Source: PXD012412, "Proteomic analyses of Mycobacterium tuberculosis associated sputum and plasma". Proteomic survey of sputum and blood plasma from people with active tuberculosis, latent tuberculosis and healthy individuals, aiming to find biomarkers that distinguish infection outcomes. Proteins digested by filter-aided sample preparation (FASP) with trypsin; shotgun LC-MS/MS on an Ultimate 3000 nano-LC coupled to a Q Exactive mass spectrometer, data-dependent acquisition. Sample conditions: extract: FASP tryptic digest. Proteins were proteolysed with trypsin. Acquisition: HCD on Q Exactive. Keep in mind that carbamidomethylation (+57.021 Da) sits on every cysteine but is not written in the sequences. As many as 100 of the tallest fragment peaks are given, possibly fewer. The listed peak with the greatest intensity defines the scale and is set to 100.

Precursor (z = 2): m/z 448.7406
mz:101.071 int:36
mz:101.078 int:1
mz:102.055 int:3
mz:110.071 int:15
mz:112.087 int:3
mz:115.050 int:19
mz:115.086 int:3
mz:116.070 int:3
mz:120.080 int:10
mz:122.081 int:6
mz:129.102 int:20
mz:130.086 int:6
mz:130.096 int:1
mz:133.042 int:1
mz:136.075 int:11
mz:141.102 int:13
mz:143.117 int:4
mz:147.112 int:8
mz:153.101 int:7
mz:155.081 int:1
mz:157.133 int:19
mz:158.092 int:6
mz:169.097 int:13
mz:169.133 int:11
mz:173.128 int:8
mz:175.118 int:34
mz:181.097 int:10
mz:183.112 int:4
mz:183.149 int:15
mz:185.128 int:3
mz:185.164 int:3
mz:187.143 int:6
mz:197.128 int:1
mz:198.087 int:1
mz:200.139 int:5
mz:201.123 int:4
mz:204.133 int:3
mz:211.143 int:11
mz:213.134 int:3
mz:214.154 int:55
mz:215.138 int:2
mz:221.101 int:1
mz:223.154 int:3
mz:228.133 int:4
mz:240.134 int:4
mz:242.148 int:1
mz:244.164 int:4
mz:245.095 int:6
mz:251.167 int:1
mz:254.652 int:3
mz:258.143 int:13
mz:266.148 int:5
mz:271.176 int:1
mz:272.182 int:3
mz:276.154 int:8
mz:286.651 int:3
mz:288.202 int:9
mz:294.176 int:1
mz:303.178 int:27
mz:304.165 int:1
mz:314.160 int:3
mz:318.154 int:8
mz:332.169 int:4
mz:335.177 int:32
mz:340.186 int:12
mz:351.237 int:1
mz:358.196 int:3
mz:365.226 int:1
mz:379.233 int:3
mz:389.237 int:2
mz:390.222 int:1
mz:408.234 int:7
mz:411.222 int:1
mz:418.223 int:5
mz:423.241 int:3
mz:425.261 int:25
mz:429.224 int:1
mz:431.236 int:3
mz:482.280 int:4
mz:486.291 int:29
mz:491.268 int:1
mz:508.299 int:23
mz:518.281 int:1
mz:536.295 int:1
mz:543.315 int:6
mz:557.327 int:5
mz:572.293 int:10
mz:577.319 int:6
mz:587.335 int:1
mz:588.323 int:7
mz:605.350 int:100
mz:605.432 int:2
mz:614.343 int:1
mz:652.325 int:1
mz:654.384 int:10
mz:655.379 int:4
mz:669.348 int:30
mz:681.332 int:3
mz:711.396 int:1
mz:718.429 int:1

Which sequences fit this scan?
NLPM[Oxidation]HLR
Posterior probability: 99%
Alternative assignments: none in contention

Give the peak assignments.
605.350 y(5)-CH4SO, 175.118 y(1), 335.177 y(5)++, 669.348 y(5), 303.178 y(5)-CH4SO++, 425.261 y(3), 508.299 y(4)-CH4SO, 110.071 immonium H, 572.293 y(4), 288.202 y(2), 408.234 y(3)-NH3, 158.092 y(1)-NH3, 200.139 a(2), 228.133 b(2), 254.652 y(4)-CH4SO++, 286.651 y(4)++, 112.087 immonium R-NH3, 271.176 y(2)-NH3, 652.325 y(5)-NH3, 718.429 y(6)-CH4SO